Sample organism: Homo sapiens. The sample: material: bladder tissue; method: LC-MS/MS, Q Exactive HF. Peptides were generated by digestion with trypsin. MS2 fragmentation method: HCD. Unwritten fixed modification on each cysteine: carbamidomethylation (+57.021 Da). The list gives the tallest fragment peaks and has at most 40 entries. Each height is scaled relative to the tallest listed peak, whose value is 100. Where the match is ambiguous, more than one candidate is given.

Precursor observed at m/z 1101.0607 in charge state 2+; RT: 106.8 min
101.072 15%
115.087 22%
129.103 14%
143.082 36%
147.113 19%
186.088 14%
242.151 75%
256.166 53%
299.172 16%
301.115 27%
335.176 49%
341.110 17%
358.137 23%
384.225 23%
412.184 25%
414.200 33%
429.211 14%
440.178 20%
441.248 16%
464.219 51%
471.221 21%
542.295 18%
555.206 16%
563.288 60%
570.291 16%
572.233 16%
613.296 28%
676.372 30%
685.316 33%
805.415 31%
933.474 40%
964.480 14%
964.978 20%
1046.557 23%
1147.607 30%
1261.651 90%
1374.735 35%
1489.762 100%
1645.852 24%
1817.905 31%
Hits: {"[Carbamyl]-VIQGDGVDINTLQEIVEGMK": "very strong"}
Mods: carbamylation on the N-terminus | Elemental formula: C93H157N25O34S | Theoretical neutral mass: 2200.1045 Da | Precursor mass error: +1.0 ppm | Bond coverage: 18 of 19 | Protein match: Nicotinamide phosphoribosyltransferase (NAMPT, P43490) | Protein positions: 350-369 | Taxon: Homo sapiens
Peak annotations:
101.072 15% "immonium Q"
115.087 22% "a1"
129.103 14% "y1-H2O"
143.082 36% "b1"
147.113 19% "y1"
186.088 14% "int. QG"
242.151 75% "int. IQ"
256.166 53% "b2"
299.172 16% "int. IQG"
301.115 27% "int. QGD"
335.176 49% "y3"
341.110 17% "none"
358.137 23% "int. QGDG"
384.225 23% "b3"
412.184 25% "none"
414.200 33% "int. IQGD"
429.211 14% "none"
440.178 20% "none"
441.248 16% "b4"
464.219 51% "y4"
471.221 21% "none"
542.295 18% "none"
555.206 16% "none"
563.288 60% "y5"
570.291 16% "none"
572.233 16% "none"
613.296 28% "b6"
676.372 30% "y6"
685.316 33% "none"
805.415 31% "y7"
933.474 40% "y8"
964.480 14% "y18-H2O^2"
964.978 20% "y18-NH3^2"
1046.557 23% "y9"
1147.607 30% "y10"
1261.651 90% "y11"
1374.735 35% "y12"
1489.762 100% "y13"
1645.852 24% "y15"
1817.905 31% "y17"